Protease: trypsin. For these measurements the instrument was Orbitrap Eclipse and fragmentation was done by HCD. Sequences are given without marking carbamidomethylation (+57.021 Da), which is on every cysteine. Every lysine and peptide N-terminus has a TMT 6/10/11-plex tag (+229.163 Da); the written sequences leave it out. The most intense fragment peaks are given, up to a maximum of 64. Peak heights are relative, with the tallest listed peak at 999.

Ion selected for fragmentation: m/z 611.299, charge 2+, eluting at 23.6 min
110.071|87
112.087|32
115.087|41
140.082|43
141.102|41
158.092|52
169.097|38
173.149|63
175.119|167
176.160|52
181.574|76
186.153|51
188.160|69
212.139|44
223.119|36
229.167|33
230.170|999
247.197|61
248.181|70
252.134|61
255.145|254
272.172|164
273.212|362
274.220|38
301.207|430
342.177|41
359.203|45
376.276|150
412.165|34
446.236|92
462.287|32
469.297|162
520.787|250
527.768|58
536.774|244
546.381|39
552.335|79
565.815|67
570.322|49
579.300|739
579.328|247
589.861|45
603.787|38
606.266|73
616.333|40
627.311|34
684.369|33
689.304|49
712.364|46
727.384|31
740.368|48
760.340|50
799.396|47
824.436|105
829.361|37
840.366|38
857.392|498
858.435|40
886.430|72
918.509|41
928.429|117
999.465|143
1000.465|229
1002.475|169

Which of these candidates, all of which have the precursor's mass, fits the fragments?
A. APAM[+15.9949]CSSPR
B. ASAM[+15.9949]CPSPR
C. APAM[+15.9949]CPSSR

A; APAM[+15.9949]CSSPR. Per candidate, the matched b and y ions number 8 for A, 4 for B and 6 for C.

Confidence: confident
Peak labels: {"immonium R-NH3": 112.09, "y1-NH3": 158.09, "y1": 175.12, "whole tag": 230.17, "y2-NH3": 255.15, "y2": 272.17, "a1": 273.21, "b1": 301.21, "y3-NH3": 342.18, "y3": 359.20, "y4": 446.24, "b3": 469.30, "b4-CH4SO": 552.34, "precursor-CH4SO 2+": 579.30, "y5": 606.27, "b4": 616.33, "y6-CH4SO": 689.30, "b5-CH4SO": 712.36, "y7-CH4SO": 760.34, "b6-CH4SO": 799.40, "y8-CH4SO": 857.39, "b7-CH4SO": 886.43}